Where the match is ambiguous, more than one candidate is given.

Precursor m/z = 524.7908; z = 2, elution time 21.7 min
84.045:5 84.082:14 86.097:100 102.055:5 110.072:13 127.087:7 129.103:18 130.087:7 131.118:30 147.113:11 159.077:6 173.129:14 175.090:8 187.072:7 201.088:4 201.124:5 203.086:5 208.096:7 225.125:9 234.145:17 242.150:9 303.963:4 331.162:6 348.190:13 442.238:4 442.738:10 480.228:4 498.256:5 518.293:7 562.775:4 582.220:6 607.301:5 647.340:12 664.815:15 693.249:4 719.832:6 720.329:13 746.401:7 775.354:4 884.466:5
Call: AMEIISEKK
Probability: 50%
Could also be: something unlisted (confidence 50%)
Ions assigned: 147.113 is y1, 203.086 is b2, 129.103 is y1-H2O, 130.087 is y1-NH3, 884.466 is b8-H2O, 442.738 is b8-H2O^2, 175.090 is a2, 84.045 is imm(E-H2O), 84.082 is imm(K-NH3), 86.097 is imm(L/I), 102.055 is imm(E)

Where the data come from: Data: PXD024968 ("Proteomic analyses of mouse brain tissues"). The sample was sourced from Mus musculus. The peptides come from proteins digested with trypsin. The peptide ions were fragmented by HCD; the mass spectrometer was Q Exactive HF.